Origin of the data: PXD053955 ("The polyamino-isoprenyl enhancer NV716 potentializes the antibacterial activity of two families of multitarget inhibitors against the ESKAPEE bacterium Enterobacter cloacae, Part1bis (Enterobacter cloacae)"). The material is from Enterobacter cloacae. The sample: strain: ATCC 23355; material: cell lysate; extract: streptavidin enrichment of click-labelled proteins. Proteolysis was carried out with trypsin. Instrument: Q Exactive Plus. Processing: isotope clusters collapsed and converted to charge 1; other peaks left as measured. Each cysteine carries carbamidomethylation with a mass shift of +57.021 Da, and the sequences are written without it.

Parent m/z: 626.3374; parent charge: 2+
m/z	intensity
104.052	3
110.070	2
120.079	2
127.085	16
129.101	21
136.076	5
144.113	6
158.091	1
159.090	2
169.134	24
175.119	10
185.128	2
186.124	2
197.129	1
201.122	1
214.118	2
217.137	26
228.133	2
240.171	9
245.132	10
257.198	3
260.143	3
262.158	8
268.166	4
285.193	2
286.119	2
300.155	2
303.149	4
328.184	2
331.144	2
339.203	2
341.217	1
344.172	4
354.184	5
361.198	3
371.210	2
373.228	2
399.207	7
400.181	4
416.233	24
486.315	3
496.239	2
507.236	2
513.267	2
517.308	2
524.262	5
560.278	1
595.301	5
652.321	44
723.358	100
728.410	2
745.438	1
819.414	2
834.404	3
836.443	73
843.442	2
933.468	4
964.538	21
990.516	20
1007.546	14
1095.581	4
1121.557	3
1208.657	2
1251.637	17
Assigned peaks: y1 +R = 175.119, y2 +W = 361.198, y3 +Y = 524.262, y4 +A = 595.301, y5 +G = 652.321, y6 +A = 723.358, y7 +I = 836.443, y8 +K(carb) = 1007.546, b2 +LM = 245.132, b3 +K(carb) = 416.233, b7 = 728.410, y1-NH3 = 158.091, y2-NH3 = 344.172, y3-NH3 = 507.236, y7-NH3 = 819.414, y8-NH3 = 990.516, y9-NH3 = 1121.557, b3-NH3 = 399.207, a2 = 217.137, int(IA) = 185.128, int(K(carb)I-CO) = 257.198, int(K(carb)I) = 285.193, int(MK(carb)) = 303.149, imm(M) = 104.052, imm(Y) = 136.076, imm(W) = 159.090
Candidate: LMK(carb)IAGAYWR
Confidence: highly likely, 90%
PTMs: carbamylation on K3; Monoisotopic mass: 1250.6594 Da; Mass error: +0.7 ppm; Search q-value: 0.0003